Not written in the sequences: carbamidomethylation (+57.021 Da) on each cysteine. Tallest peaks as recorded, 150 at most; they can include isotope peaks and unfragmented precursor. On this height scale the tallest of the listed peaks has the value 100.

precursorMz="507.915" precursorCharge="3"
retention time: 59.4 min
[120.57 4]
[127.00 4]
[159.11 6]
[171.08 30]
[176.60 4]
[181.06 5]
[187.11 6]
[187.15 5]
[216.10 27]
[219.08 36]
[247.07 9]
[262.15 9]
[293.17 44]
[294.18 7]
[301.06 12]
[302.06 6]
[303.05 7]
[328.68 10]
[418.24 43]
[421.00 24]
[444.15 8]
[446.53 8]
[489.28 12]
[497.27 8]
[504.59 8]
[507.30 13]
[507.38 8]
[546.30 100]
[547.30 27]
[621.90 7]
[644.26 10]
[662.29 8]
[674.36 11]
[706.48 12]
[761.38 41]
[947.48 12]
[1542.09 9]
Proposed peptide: DMSQISVSQGAGVSR - 0.99
Chemical formula: C60H104N20O24S
Monoisotopic mass: 1520.7253 Da
Bond coverage: 9 of 14
Protein: Nuclear factor of activated T-cells, cytoplasmic 3 (NFATC3, Q12968)
Identified fragments:
159.11 → internal SV-CO
187.11 → internal SV
216.10 → internal SQ
219.08 → a2
247.07 → b2
262.15 → y2
328.68 → y7-H2O++
418.24 → y4
444.15 → b4-H2O
489.28 → y5
546.30 → y6
547.30 → y6 isotope
644.26 → b6-H2O
662.29 → b6
674.36 → y7
761.38 → y8
947.48 → y10

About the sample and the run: Source organism: Homo sapiens. Cleaved with trypsin. Precursor fragmentation: HCD.